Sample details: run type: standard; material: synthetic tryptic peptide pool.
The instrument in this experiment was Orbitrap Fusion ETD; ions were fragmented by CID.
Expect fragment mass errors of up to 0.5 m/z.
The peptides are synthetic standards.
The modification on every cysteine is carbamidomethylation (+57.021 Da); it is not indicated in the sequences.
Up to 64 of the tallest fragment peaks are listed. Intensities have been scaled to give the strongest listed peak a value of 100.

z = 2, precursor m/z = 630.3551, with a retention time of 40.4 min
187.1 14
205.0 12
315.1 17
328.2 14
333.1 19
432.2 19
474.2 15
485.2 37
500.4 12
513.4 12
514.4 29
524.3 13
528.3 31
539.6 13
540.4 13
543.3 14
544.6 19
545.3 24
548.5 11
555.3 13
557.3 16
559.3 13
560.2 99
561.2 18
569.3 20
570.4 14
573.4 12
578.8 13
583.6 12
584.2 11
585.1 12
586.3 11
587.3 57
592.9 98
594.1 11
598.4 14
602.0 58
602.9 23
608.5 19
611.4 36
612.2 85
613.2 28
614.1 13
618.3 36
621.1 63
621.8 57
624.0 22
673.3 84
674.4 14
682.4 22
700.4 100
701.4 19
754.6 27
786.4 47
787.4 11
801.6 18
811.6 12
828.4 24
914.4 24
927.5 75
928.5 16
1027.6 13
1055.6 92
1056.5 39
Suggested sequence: MTLQLIKVQEG [very high, 99%]
PTMs: none; Elemental formula: C55H98N14O17S; Error: +0.1 ppm; Explained intensity: 60%; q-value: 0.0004; Measured neutral mass: 1258.696 Da; Termini: one end was not made by the enzyme; Order not shown by the fragments: M1-T2
Fragment matches: 700.4 -> b6, 560.2 -> y5, 592.9 -> b10²⁺, 1055.6 -> b9, 673.3 -> y6, 927.5 -> b8, 621.1 -> parent-H2O²⁺, 587.3 -> b5, 786.4 -> y7, 1056.5 -> b9 isotope, 528.3 -> b9²⁺, 514.4 -> y9²⁺, 828.4 -> b7, 914.4 -> y8, 682.4 -> b6-H2O, 569.3 -> b5-H2O, 701.4 -> b6 isotope, 432.2 -> y4, 333.1 -> y3, 561.2 -> y5 isotope, 315.1 -> y3-H2O, 928.5 -> b8 isotope, 474.2 -> b4, 543.3 -> y5-NH3, 674.4 -> y6 isotope, 328.2 -> b3-H2O, 187.1 -> y2-H2O, 1027.6 -> y9, 205.0 -> y2 or a2, 787.4 -> y7 isotope